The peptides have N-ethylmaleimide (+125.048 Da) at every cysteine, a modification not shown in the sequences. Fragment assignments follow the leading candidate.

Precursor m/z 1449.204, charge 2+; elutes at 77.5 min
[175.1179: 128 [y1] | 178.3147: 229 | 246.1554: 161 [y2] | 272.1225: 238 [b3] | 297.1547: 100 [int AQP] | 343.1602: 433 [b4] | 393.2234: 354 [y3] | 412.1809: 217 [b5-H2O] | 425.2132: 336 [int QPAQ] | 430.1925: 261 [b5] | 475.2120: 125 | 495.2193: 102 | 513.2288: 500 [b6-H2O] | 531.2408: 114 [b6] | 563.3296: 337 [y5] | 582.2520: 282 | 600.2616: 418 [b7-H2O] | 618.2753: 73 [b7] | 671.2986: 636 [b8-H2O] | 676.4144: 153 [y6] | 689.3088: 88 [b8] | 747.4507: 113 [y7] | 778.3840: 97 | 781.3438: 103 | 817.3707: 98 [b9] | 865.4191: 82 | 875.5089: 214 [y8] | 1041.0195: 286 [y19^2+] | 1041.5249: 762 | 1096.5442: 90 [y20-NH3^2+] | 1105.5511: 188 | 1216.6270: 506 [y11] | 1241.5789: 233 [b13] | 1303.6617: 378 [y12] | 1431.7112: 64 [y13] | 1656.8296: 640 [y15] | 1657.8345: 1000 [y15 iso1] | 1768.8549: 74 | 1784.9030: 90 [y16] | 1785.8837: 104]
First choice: (+42.01)-SAAASTSAQPAQQPQQSPEDQALGLFAR
Confidence: 99%
Molecular formula: C122H193N37O45
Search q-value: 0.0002
From protein: Pre-rRNA-processing protein TSR2 (AAT19DRAFT_8400, A0A2T0AH61)
Position in protein: 2-29
Species: Rhodotorula toruloides
Precursor neutral mass: 2896.393 Da
Order not fixed by the main ion series: S1-A3, P10-Q12, P14-Q15, P18-D20, G24-L25

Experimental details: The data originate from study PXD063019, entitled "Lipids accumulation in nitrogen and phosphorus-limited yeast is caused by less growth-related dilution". Species listed for the study: Yarrowia lipolytica and Rhodotorula toruloides. Recorded for this sample: strain: IFO0880; material: cells; method: label-free data-dependent acquisition, Orbitrap Fusion Lumos. Peptides were generated by digestion with trypsin. Fragmentation was done with HCD.